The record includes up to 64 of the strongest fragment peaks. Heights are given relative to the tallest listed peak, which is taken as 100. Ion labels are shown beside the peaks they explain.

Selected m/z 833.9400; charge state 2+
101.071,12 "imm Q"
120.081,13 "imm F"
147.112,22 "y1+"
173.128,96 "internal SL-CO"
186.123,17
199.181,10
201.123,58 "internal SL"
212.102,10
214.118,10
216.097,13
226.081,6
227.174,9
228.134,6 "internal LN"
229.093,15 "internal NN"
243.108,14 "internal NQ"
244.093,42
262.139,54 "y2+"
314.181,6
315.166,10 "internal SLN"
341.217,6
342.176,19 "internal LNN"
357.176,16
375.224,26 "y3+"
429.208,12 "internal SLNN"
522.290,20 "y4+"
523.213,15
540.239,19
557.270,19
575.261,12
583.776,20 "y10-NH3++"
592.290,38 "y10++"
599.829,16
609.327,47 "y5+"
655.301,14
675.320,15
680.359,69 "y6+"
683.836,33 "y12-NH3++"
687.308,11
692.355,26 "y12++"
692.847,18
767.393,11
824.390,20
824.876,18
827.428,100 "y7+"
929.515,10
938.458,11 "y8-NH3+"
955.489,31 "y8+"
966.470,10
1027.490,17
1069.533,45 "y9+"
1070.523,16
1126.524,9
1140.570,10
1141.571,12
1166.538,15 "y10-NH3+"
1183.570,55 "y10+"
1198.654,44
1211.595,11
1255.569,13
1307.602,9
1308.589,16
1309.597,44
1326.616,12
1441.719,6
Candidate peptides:
* [Acetyl]-IKSLNNQFASFIDK (confidence 95%)
* IK[Acetyl]SLNNQFASFIDK (confidence 5%)
Calculated mass: 1665.8726 Da; Precursor mass error: -4.3 ppm; Backbone bonds with an ion: 11 of 13; Protein: Keratin, type II cytoskeletal 1 (KRT1, P04264); Taxon: Homo sapiens; Neutral mass: 1665.865 Da; Order not fixed by the main ion series: I1-K2, S3-L4

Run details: Sample organism: Homo sapiens. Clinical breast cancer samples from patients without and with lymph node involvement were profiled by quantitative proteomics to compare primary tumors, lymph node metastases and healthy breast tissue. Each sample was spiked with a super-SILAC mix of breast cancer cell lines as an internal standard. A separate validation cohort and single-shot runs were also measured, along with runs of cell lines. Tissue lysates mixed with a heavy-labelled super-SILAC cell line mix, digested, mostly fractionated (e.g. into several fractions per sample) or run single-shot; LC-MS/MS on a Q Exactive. The peptide ions were fragmented by HCD.